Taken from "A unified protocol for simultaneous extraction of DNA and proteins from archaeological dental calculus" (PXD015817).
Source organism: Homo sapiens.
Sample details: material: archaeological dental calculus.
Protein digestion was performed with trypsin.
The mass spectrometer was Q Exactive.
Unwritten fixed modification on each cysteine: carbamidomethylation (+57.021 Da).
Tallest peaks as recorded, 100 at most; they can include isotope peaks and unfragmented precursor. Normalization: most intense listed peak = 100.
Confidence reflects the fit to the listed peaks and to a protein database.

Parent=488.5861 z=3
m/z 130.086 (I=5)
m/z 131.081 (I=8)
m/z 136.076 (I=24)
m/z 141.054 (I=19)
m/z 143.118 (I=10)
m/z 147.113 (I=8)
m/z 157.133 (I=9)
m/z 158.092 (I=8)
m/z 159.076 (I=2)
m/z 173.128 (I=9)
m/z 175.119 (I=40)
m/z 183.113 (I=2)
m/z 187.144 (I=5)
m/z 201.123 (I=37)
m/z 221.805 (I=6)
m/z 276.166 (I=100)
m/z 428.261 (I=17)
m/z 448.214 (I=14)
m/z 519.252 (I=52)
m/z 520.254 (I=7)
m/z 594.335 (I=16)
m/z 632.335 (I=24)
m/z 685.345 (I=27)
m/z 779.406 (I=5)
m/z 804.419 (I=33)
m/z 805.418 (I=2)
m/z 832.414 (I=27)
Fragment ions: 175.119 y1+ +R, 276.166 y2+ +T, 448.214 y4+ +GD, 519.252 y5+ +A, 632.335 y6+ +L, 779.406 y7+ +F, 159.076 b2+ +SA, 158.092 b3++ +R, 428.261 b4+ +I, 685.345 b6+ +PC, 832.414 b7+ +F, 131.081 a2+, 804.419 a7+, 520.254 y5+ iso1, 805.418 a7+ iso1
Proposed sequence: SARIPCFLAGDTR
Confidence in the match: 0.99
Other candidates: nothing close
Elemental formula: C62H102N20O19S
Calculated mass: 1462.7351 Da
Bond coverage: 9 of 12
Precursor neutral mass: 1462.736 Da
Order taken from the database: S1-A2, P5-C6, G10-D11